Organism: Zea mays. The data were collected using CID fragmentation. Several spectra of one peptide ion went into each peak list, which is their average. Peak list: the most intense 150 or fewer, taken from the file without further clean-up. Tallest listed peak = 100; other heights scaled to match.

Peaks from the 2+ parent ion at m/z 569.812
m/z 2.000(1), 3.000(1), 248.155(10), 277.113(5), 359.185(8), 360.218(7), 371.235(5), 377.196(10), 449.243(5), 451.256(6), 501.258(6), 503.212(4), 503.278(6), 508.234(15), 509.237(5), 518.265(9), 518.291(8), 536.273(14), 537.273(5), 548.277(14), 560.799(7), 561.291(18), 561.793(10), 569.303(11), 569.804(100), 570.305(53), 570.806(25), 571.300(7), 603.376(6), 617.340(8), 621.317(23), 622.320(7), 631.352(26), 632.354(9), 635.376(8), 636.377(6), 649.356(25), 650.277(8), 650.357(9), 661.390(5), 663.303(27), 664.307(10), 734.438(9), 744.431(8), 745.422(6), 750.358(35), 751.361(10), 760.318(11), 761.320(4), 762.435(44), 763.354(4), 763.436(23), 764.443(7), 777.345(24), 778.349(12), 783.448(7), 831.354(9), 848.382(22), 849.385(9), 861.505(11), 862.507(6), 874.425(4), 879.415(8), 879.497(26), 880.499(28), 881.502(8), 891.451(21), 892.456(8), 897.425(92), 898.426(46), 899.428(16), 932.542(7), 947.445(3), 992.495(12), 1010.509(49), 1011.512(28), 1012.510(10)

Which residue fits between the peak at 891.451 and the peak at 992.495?
gap=101.044; residue=threonine (T); residue mass=101.048

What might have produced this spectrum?
KLFELMETK (confidence 99%)

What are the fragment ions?
248.16 y2
377.20 y3
508.23 y4
621.32 y5
750.36 y6
897.43 y7
1010.51 y8
518.29 b4
891.45 b7
992.50 b8
359.19 y3-H2O
879.42 y7-H2O
371.24 b3-H2O
501.26 b4-NH3
874.43 b7-NH3
560.80 parent-H2O^2+
561.29 parent-NH3^2+
569.80 parent^2+
277.11 int. FE
503.21 int. ELME
503.28 int. LFEL
509.24 y4 iso1
561.79 parent-NH3^2+ iso1
570.31 parent^2+ iso1
570.81 parent^2+ iso2
571.30 parent^2+ iso3
622.32 y5 iso1
751.36 y6 iso1
892.46 b7 iso1
898.43 y7 iso1
899.43 y7 iso2
1011.51 y8 iso1
1012.51 y8 iso2

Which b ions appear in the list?
b4, b7 and b8.

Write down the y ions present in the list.
y2, y3, y4, y5, y6, y7 and y8.